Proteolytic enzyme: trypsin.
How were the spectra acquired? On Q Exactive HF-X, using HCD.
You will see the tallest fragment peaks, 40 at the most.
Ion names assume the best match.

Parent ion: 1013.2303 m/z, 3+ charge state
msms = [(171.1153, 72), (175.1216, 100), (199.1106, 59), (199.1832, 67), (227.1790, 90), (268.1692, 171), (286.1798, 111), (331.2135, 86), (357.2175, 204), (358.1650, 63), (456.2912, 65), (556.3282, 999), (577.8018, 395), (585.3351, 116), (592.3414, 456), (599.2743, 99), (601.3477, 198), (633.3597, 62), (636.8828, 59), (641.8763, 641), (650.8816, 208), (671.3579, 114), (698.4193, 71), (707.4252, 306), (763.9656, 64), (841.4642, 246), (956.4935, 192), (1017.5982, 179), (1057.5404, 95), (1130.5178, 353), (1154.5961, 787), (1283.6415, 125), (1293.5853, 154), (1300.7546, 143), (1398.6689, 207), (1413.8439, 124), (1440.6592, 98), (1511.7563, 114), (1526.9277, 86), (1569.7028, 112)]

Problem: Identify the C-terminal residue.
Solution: Arginine [R].

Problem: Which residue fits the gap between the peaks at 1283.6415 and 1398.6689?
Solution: The peaks are 115.0274 apart, matching aspartate (D) with residue mass 115.0269.

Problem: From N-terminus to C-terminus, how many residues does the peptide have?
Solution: 29 residues long.

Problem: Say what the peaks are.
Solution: y5 556.3282, y11 1154.5961, b13-H2O^2 641.8763, b12-H2O^2 592.3414, y11^2 577.8018, b14^2 707.4252, y8 841.4642, b13^2 650.8816, y13 1398.6689, b12^2 601.3477, y9 956.4935, b10 1017.5982, b13 1300.7546, y12 1283.6415, b14 1413.8439, y6 671.3579, y14 1511.7563, y1 175.1216, int(PTN[Deamidated]GLD) 599.2743, y10 1057.5404, int(IL) 227.1790, b15 1526.9277, y3 331.2135, b2 171.1153, b14-H2O^2 698.4193, int(IL-CO) 199.1832, b15^2 763.9656, int(LDE) 358.1650, int(PT) 199.1106

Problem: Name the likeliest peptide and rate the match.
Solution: LGVAQAILHNPSVLILDEPTN[Deamidated]GLDPQGVR 99%

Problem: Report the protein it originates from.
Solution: ABC transporter ATP-binding protein (yhcH, A0A1D2JW17, Brochothrix thermosphacta), residues 144 to 172.

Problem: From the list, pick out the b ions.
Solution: b2, b10, b12, b13, b14 and b15.